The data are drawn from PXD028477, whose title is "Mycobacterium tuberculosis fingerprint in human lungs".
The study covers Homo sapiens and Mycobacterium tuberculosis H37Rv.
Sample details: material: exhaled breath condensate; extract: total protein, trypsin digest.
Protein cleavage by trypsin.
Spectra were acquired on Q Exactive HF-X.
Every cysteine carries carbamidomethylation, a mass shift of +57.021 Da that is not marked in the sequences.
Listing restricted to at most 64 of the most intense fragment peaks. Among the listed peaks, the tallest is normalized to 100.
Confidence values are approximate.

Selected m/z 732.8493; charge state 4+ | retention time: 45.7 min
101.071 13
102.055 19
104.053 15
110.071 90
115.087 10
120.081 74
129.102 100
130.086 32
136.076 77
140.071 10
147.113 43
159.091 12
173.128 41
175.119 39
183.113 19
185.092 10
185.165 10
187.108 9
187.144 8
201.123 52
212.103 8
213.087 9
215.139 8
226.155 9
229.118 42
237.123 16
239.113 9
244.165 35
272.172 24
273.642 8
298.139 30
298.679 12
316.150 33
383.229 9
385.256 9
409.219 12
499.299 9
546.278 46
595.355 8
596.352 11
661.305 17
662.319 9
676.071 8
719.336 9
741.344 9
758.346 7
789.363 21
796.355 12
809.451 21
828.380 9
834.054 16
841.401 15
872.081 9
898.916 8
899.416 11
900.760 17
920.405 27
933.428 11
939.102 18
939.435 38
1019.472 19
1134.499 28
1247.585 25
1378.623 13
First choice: IDSLLENDRQQTHMLDVMQDHFSR
Estimated probability: 99%
Alternative assignments: none in contention
Modifications: none
Molecular formula: C122H194N38O42S2
Monoisotopic mass: 2927.3654 Da
Protein: Clusterin (CLU, P10909)
Location: 159-182
Protein's organism: Homo sapiens
Observed mass: 2927.368 Da
Residues whose order the peaks leave open: E6-T12, F22-S23
Interpreted peaks:
- 101.071: Imm-Q
- 102.055: Imm-E
- 104.053: Imm-M
- 110.071: Imm-H
- 120.081: Imm-F
- 175.119: y_1
- 201.123: a_2
- 229.118: b_2
- 239.113: int(TH)
- 273.642: y_4^2
- 298.139: b_3-H2O
- 316.150: b_3
- 409.219: y_3
- 546.278: y_4
- 661.305: y_5
- 758.346: y_12^2
- 789.363: y_6
- 796.355: y_19^3
- 834.054: y_20^3
- 841.401: b_14^2
- 900.760: y_22^3
- 920.405: y_7
- 939.102: y_23^3
- 939.435: y_23^3 iso1
- 1019.472: y_8
- 1134.499: y_9
- 1247.585: y_10
- 1378.623: y_11